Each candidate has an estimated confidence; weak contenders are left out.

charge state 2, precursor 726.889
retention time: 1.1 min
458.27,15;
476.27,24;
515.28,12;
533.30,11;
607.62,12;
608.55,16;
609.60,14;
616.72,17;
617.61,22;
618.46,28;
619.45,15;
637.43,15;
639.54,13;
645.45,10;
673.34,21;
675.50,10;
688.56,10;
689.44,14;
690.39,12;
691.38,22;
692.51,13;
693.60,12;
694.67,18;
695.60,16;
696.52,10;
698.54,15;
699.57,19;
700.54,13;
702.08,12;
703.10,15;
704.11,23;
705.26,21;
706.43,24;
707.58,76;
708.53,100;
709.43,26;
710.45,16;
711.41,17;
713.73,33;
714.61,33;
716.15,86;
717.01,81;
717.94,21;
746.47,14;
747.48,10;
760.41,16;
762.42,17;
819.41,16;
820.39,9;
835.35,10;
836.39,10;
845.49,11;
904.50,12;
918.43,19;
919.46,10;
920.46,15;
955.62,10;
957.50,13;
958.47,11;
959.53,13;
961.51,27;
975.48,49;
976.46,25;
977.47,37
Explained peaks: 762.42: y6+, 920.46: y8+ +GT, 977.47: y9+ +G, 476.27: b5+, 533.30: b6+ +G, 691.38: b8+ +GT, 458.27: b5-H2O+, 515.28: b6-H2O+, 673.34: b8-H2O+, 692.51: b8+ 13C
Ranking:
#1 AFTGVGGTP[Oxidation]LFIEK: 30%

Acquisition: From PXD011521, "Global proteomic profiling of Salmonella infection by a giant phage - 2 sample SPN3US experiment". Proteolysis: trypsin. What were the spectra measured on? LTQ Orbitrap Velos. Fragment masses are of low resolution, good to about 0.5 m/z.